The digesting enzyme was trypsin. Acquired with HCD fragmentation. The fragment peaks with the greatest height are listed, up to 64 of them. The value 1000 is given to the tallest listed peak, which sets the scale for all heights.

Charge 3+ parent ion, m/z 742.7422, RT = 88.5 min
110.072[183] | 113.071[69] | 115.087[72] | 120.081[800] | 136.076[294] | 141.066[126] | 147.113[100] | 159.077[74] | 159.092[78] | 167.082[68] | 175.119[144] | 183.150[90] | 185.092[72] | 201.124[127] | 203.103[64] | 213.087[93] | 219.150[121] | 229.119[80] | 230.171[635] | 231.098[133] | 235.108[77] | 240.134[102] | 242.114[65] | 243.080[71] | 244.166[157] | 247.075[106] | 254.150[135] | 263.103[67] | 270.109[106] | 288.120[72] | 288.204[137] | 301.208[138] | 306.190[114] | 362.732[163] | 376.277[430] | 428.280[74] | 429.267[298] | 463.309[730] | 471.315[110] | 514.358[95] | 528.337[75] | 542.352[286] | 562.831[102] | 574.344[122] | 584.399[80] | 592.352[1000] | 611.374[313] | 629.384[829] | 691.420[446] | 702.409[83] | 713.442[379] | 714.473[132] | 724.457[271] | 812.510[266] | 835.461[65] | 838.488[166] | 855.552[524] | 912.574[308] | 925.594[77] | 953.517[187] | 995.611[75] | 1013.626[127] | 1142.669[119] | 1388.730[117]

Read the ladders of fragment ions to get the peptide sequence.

Precursor (3+) at m/z 742.7422: neutral mass 2225.205 Da.

The y ions, taken from the C-terminus, build up from water plus a proton (19.018):
y1 376.277: +357.259 = K(+229.16)
y2 463.309: +87.032 = S
y3 592.352: +129.043 = E
y4 691.420: +99.068 = V
y5 838.488: +147.068 = F
y6 953.517: +115.029 = D
How far from the last y ion to MH+? 1272.70 = a stretch that the mass alone does not identify

b ladder as read from the N-terminus, with a proton (1.007) as the base:
b1 301.208: +300.201 = A with the terminal +229.16
b2 429.267: +128.059 = Q
b3 542.352: +113.085 = L/I
b4 629.384: +87.032 = S
b6 855.552: +226.168 = a gap consistent with L/I + L/I
b7 912.574: +57.022 = G
b8 1013.626: +101.052 = T
b9 1142.669: +129.043 = E
b11 1388.730: +246.061 = perhaps D + M (order unknown)

Joining the ladders at b 1142.669 and y 953.517: 131.03 = M

The steps fix [TMT6plex]-AQLS<gap 226.168>GTEMDFVESK[TMT6plex], where a mass stands for residues that they leave open. L stands for leucine or isoleucine, which have the same mass.

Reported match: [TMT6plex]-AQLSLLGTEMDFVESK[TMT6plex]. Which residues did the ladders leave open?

226.168: LL, 226.168 by calculation
Its calculated mass is 2225.202 Da, and the precursor gives 2225.205.

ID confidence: secure, 99%
Peak labels: 120.081 -> Imm-F, 141.066 -> int(GT-H2O), 159.077 -> int(GT), 201.124 -> int(LS), 203.103 -> int(TE-CO), 213.087 -> int(TE-H2O), 229.119 -> int(VE), 230.171 -> whole tag, 231.098 -> int(TE), 235.108 -> int(DF-CO), 247.075 -> int(MD), 263.103 -> int(DF), 270.109 -> int(GTE-H2O), 288.120 -> int(GTE), 301.208 -> b1, 376.277 -> y1, 429.267 -> b2, 463.309 -> y2, 514.358 -> a3, 542.352 -> b3, 574.344 -> y3-H2O, 592.352 -> y3, 611.374 -> b4-H2O, 629.384 -> b4, 691.420 -> y4, 724.457 -> b5-H2O, 838.488 -> y5, 855.552 -> b6, 912.574 -> b7, 953.517 -> y6, 995.611 -> b8-H2O, 1013.626 -> b8, 1142.669 -> b9, 1388.730 -> b11